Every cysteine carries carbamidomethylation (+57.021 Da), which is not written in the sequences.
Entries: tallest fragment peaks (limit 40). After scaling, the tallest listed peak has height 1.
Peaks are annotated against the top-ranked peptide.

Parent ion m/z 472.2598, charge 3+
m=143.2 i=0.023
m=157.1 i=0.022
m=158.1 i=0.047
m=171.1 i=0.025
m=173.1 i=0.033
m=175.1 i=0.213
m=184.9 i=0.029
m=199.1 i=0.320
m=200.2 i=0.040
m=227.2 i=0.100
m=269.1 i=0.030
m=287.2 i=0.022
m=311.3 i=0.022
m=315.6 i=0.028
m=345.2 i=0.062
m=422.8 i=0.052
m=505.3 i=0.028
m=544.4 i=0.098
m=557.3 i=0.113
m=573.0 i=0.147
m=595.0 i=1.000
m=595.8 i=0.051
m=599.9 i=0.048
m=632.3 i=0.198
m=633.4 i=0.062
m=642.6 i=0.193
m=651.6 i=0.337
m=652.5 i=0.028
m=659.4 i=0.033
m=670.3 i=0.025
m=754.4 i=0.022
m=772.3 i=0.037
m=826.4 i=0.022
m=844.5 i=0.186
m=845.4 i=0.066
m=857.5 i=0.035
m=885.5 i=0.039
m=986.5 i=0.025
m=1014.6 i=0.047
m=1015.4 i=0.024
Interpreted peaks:
157.1 → y1-H2O+
158.1 → y1-NH3+
175.1 → y1+
199.1 → a2+
227.2 → b2+
287.2 → y2-NH3+
422.8 → y8++
544.4 → y10++
557.3 → y5-H2O+
595.0 → y11++
632.3 → y6+
633.4 → y6+ iso1
642.6 → y12-H2O++
651.6 → y12++
826.4 → y8-H2O+
844.5 → y8+
845.4 → y8+ iso1
What it could be:
- LLTSRPDGASLER 0.99
Modified residues: none
Precursor error: -0.0 ppm
Intensity explained: 78%
Backbone bonds with an ion: 6 of 12
Species: Mycolicibacterium smegmatis
Order not fixed by the main ion series: S4-R5, P6-D7, G8-E12

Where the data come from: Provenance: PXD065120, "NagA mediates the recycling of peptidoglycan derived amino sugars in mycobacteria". Source species: Mycolicibacterium smegmatis. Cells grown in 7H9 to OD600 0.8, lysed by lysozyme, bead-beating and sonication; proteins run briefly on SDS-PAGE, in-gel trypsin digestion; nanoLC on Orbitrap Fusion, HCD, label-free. The sample: material: whole cells; medium: Middlebrook 7H9; time: mid-exponential phase (OD600 0.8); genotype: wild type. Digestion: trypsin. MS instrument: Orbitrap Fusion. Fragment masses are of low resolution, good to about 0.5 m/z.